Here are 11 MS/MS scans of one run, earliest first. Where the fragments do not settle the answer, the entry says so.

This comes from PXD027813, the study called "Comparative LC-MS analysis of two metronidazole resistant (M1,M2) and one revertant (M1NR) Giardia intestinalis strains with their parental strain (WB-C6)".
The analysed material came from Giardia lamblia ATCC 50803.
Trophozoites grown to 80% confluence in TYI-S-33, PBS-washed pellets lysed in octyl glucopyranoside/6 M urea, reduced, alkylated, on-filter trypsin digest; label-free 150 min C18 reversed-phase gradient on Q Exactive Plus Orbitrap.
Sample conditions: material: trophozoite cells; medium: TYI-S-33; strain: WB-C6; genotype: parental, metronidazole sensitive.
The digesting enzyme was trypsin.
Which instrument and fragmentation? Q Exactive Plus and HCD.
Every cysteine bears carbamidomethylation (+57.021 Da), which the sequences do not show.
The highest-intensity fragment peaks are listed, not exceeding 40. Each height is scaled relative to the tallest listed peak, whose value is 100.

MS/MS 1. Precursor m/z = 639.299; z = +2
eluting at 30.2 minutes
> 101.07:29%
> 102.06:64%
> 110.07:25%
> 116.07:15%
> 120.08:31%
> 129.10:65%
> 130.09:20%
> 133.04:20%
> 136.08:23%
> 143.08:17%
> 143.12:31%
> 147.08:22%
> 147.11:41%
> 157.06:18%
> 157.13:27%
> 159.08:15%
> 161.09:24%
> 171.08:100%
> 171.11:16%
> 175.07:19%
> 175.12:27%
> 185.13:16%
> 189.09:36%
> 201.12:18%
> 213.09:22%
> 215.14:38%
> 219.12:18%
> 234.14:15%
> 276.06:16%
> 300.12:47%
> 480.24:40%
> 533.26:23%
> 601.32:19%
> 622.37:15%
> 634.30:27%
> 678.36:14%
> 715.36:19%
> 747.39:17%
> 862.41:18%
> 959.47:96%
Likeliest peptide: STEPDLTEEQK picked at isotope +1 (99%)
Explained intensity: 61%; Protein: Centrin (GL50803_006744, E2RU85); Location: 9-19
Marked peaks:
101.07 → imm Q
102.06 → imm E
129.10 → y1-H2O
130.09 → y1-NH3
147.11 → y1
161.09 → a2
171.08 → b2-H2O
189.09 → b2
213.09 → internal PD
215.14 → internal LT
300.12 → b3-H2O
480.24 → y8 2+
533.26 → y4
634.30 → y5
747.39 → y6
862.41 → y7
959.47 → y8

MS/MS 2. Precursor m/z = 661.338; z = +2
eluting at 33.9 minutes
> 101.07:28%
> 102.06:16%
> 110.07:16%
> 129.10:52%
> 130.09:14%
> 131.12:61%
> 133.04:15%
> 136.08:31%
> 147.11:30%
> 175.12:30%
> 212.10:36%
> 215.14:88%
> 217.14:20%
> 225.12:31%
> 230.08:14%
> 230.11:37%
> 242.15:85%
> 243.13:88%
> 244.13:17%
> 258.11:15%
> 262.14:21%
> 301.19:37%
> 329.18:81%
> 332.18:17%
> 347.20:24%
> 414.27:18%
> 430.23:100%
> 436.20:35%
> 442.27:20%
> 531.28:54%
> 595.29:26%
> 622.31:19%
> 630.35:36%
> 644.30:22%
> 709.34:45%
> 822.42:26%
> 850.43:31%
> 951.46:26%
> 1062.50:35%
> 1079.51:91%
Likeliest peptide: LQQELSSVSSDK picked at isotope +1 (99%)
Explained intensity: 40%; Protein: Uncharacterized protein (GL50803_0015995, A8BI37); Location: 794-805
Marked peaks:
101.07 → imm Q
102.06 → imm E
129.10 → y1-H2O
130.09 → y1-NH3
147.11 → y1
225.12 → b2-NH3
242.15 → b2
244.13 → y2-H2O
262.14 → y2
436.20 → y4
595.29 → y11-H2O 2+
622.31 → y6
709.34 → y7
822.42 → y8
951.46 → y9
1062.50 → y10-NH3
1079.51 → y10

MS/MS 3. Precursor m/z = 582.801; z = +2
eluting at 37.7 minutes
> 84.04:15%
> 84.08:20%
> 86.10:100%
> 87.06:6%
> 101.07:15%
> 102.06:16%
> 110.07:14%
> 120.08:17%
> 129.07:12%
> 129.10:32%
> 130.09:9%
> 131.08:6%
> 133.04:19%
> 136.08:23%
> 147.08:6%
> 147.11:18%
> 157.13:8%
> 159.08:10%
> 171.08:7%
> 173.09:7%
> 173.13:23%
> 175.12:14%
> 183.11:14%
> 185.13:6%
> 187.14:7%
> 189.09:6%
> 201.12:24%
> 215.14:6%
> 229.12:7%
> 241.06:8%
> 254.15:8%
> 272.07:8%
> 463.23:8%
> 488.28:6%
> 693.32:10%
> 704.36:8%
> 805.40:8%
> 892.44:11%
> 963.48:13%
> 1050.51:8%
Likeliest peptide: LSASTTDLAER picked at isotope +1 (99%)
Explained intensity: 56%; Protein: Ankyrin repeat protein 1 (GL50803_009722, A8B5L7); Location: 342-352
Marked peaks:
84.04 → imm E-H2O
86.10 → imm L/I
102.06 → imm E
131.08 → internal SA-CO
157.13 → internal LA-CO
159.08 → internal SA
171.08 → internal ST-H2O
173.13 → a2
175.12 → y1
183.11 → b2-H2O
185.13 → internal LA
189.09 → internal ST
201.12 → b2
229.12 → internal DL
254.15 → b3-H2O
488.28 → y4
704.36 → y6
805.40 → y7
892.44 → y8
963.48 → y9
1050.51 → y10

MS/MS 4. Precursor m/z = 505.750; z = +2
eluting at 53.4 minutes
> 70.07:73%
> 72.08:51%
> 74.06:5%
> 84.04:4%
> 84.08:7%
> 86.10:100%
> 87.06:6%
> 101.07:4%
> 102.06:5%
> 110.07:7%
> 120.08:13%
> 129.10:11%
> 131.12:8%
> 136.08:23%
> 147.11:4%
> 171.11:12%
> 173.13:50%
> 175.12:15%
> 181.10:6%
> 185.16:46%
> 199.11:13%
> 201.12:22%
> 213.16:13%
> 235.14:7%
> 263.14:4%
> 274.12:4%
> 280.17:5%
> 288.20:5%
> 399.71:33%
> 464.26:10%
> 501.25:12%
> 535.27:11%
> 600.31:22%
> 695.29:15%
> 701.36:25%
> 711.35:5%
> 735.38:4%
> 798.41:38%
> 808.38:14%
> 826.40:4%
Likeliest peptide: SILCSLCR picked at isotope +2 (60%)
Marked peaks:
86.10 → imm L/I
173.13 → a2
175.12 → y1
201.12 → b2
535.27 → y4
695.29 → y5
808.38 → y6

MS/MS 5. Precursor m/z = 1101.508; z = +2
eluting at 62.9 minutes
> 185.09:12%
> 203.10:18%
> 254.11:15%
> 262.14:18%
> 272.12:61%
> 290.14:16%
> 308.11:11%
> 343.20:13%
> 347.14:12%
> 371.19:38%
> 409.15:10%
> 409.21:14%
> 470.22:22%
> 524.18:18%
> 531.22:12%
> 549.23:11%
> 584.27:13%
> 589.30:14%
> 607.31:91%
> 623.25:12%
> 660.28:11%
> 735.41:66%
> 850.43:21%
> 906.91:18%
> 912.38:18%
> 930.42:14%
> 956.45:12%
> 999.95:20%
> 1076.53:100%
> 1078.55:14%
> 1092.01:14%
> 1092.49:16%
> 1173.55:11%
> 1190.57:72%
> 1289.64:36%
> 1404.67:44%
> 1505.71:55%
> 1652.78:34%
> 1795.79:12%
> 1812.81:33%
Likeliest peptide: TTSVCFTDVNPEDKPTFDK picked at isotope +1 (99%)
Explained intensity: 91%; Protein: 60S ribosomal protein L7a (GL50803_0017244, A8BLL7); Location: 176-194
Marked peaks:
185.09 → b2-H2O
203.10 → b2
262.14 → y2
272.12 → b3-H2O
290.14 → b3
308.11 → internal CF
347.14 → internal SVC
371.19 → b4-H2O
409.15 → internal CFT
409.21 → y3
470.22 → internal PEDK
524.18 → internal CFTD
531.22 → b5-H2O
549.23 → b5
589.30 → y5-H2O
607.31 → y5
735.41 → y6
850.43 → y7
906.91 → y15 2+
912.38 → b8
956.45 → y16 2+
999.95 → y17 2+
1076.53 → y9
1092.01 → prec-H2O 2+
1092.49 → prec-NH3 2+
1173.55 → y10-NH3
1190.57 → y10
1289.64 → y11
1404.67 → y12
1505.71 → y13
1652.78 → y14
1795.79 → y15-NH3
1812.81 → y15

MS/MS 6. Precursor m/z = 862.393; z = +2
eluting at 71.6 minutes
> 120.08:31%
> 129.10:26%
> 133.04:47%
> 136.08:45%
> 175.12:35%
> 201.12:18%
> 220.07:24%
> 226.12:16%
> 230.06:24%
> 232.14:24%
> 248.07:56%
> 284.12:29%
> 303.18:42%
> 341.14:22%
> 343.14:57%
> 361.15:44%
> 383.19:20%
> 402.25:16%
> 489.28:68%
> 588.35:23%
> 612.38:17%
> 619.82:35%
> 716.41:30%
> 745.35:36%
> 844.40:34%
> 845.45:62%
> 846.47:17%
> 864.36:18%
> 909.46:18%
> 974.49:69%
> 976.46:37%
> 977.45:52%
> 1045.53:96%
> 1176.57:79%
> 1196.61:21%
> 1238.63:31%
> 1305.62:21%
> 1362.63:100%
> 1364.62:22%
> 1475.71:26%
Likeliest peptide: CSLGEMAEEQVSVAGR picked at isotope +1 (99%)
Explained intensity: 65%; Protein: Lysine--tRNA ligase (GL50803_0016766, A8BEL5); Location: 102-117
Marked peaks:
133.04 → a1
175.12 → y1
201.12 → internal SL
220.07 → a2
230.06 → b2-H2O
232.14 → y2
248.07 → b2
303.18 → y3
343.14 → b3-H2O
361.15 → b3
402.25 → y4
489.28 → y5
588.35 → y6
716.41 → y7
845.45 → y8
974.49 → y9
1045.53 → y10
1176.57 → y11
1305.62 → y12
1362.63 → y13
1475.71 → y14

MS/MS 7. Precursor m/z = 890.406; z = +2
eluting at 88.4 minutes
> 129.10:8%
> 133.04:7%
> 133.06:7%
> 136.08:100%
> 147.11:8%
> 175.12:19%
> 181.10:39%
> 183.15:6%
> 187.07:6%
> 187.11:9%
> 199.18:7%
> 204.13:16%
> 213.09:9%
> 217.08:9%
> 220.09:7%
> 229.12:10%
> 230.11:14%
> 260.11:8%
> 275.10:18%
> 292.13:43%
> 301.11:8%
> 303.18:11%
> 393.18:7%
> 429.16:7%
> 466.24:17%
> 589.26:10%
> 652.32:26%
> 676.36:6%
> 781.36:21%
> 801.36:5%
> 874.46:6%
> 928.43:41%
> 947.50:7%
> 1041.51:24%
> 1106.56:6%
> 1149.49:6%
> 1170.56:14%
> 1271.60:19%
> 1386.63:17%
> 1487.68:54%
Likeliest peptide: YQTDTEIFEWYQR picked at isotope +1 (99%)
Explained intensity: 69%; Protein: Endothelin-converting enzyme 2 (GL50803_004349, A8B1X1); Location: 14-26
Marked peaks:
136.08 → imm Y
175.12 → y1
217.08 → internal TD
230.11 → internal QT
275.10 → b2-NH3
292.13 → b2
303.18 → y2
393.18 → b3
466.24 → y3
652.32 → y4
781.36 → y5
928.43 → y6
1041.51 → y7
1170.56 → y8
1271.60 → y9
1386.63 → y10
1487.68 → y11

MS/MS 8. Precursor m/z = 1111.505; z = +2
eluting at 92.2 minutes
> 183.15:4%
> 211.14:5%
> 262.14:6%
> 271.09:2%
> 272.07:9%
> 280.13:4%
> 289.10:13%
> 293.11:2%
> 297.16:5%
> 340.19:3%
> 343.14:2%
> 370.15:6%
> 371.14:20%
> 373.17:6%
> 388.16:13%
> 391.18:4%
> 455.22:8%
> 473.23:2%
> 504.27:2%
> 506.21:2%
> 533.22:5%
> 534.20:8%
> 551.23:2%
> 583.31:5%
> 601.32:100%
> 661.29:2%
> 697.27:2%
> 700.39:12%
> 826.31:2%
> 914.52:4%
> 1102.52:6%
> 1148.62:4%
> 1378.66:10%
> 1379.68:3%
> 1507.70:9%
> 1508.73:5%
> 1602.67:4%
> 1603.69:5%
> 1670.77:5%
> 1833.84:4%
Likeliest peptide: QCVYYEN[+0.9840]DSFTLVPLEDK picked at isotope +1 (90%)
Explained intensity: 89%; Protein: Phospholipase B-like (GL50803_0093548, A8BTQ0); Location: 16-33
Marked peaks:
183.15 → internal PL-CO
211.14 → internal PL
262.14 → y2
271.09 → b2-H2O
272.07 → b2-NH3
289.10 → b2
293.11 → internal YE
340.19 → internal PLE
370.15 → b3-H2O
371.14 → b3-NH3
373.17 → y3-H2O
388.16 → b3
391.18 → y3
455.22 → internal PLED
504.27 → y4
533.22 → b4-H2O
534.20 → b4-NH3
551.23 → b4
583.31 → y5-H2O
601.32 → y5
697.27 → b5-NH3
700.39 → y6
826.31 → b6-NH3
914.52 → y8
1148.62 → y10
1378.66 → y12
1507.70 → y13
1602.67 → b13-H2O
1670.77 → y14
1833.84 → y15

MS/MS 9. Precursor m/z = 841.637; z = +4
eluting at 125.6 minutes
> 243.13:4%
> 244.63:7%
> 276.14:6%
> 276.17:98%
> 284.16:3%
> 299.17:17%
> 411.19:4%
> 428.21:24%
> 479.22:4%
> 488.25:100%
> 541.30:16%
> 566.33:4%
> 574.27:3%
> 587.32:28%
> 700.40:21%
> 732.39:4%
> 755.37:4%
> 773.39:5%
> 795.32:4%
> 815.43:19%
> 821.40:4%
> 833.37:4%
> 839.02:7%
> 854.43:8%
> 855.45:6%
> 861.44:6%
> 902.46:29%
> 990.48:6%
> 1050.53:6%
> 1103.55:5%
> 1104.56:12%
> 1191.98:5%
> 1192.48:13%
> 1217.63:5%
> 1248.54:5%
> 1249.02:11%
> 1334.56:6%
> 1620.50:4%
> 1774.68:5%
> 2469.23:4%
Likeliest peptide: NLAEIMTVLSDNSEH[+15.9949]FGDYCFSDLVPDTR picked at isotope +2 (85%)
Explained intensity: 71%; Protein: Giardin subunit gamma (P38413); Location: 272-300
Marked peaks:
243.13 → internal EI
244.63 → y4 2+
276.17 → y2
299.17 → b3
411.19 → b4-NH3
428.21 → b4
488.25 → y4
541.30 → b5
587.32 → y5
700.40 → y6
755.37 → b7-H2O
773.39 → b7
815.43 → y7
902.46 → y8

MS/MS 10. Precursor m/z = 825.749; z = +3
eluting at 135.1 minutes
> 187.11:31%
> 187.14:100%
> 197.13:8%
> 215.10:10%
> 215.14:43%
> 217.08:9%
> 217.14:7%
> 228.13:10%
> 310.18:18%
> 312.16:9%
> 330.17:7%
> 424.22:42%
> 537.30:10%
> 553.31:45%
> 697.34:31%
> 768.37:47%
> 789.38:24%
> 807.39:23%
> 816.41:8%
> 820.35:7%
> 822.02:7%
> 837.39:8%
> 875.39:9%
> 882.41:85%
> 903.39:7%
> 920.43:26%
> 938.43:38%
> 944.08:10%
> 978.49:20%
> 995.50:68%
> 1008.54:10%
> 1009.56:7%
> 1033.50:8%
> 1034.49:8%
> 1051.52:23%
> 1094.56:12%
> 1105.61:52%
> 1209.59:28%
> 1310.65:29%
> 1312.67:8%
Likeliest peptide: TLNSDYLMILTDVLNACINYK picked at isotope +1 (99%)
Explained intensity: 78%; Protein: Carbamate kinase (CBK, O97438); Location: 227-247
Marked peaks:
187.11 → internal DV-CO
187.14 → a2
197.13 → b2-H2O
215.10 → internal DV
215.14 → b2
217.08 → internal TD
228.13 → internal LN
310.18 → y2
312.16 → b3-NH3
330.17 → internal LTD
424.22 → y3
537.30 → y4
697.34 → y5
768.37 → y6
789.38 → b7-H2O
807.39 → b7
882.41 → y7
920.43 → b8-H2O
938.43 → b8
995.50 → y8
1033.50 → b9-H2O
1034.49 → b9-NH3
1051.52 → b9
1094.56 → y9
1209.59 → y10
1310.65 → y11

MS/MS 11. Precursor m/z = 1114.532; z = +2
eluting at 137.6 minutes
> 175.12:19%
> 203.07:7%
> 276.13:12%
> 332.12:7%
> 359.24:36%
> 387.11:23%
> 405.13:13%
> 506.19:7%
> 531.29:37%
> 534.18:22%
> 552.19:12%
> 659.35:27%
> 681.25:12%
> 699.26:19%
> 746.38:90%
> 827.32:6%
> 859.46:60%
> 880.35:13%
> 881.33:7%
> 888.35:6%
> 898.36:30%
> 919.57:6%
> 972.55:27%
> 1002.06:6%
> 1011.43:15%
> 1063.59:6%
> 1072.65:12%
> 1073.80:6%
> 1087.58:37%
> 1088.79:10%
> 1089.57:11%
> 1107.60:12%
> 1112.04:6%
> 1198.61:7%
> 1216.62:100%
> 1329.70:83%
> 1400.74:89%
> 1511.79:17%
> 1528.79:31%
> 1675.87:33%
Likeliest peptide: DSDSFFQAIEDILSQGDAIR picked at isotope +1 (99%)
Explained intensity: 89%; Protein: Ankyrin repeat protein 1 (GL50803_00115478, A8BR64); Location: 412-431
Marked peaks:
175.12 → y1
203.07 → b2
276.13 → internal FQ
359.24 → y3
387.11 → b4-H2O
405.13 → b4
531.29 → y5
534.18 → b5-H2O
552.19 → b5
659.35 → y6
681.25 → b6-H2O
699.26 → b6
746.38 → y7
827.32 → b7
859.46 → y8
880.35 → b8-H2O
881.33 → b8-NH3
898.36 → b8
972.55 → y9
1011.43 → b9
1087.58 → y10
1198.61 → y11-H2O
1216.62 → y11
1329.70 → y12
1400.74 → y13
1528.79 → y14
1675.87 → y15